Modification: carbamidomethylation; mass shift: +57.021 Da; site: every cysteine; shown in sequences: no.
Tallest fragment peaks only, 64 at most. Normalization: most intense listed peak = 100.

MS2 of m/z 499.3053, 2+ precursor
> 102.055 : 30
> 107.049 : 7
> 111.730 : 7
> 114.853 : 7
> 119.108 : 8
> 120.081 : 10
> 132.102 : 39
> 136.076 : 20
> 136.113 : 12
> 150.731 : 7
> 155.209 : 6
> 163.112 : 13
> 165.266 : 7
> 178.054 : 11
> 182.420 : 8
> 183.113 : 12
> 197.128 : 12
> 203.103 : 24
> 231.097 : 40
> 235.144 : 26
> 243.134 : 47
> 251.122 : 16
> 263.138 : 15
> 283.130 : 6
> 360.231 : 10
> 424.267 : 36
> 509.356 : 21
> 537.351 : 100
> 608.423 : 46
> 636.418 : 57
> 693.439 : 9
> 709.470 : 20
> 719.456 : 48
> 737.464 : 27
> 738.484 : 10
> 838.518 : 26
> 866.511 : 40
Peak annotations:
102.055 imm(E)
132.102 y1
203.103 int(TE-28)
231.097 int(TE)
243.134 y2-18
360.231 b7-18^2
424.267 b4
509.356 a5
537.351 b5
608.423 a6
636.418 b6
709.470 a7
719.456 b7-18
737.464 b7
838.518 a8
866.511 b8
Interpretation: RGPIIVTEL 0.99
Formula: C45H80N12O13
Monoisotopic mass: 996.5968 Da
Mass error: -0.7 ppm
Intensity explained: 73%
Bond coverage: 5 of 8
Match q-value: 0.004
Peptide ends: one end was not made by the enzyme
Residues the ladder does not order: R1-I4

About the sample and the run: Proteins were digested with trypsin. Instrument = Q Exactive; fragmentation = HCD.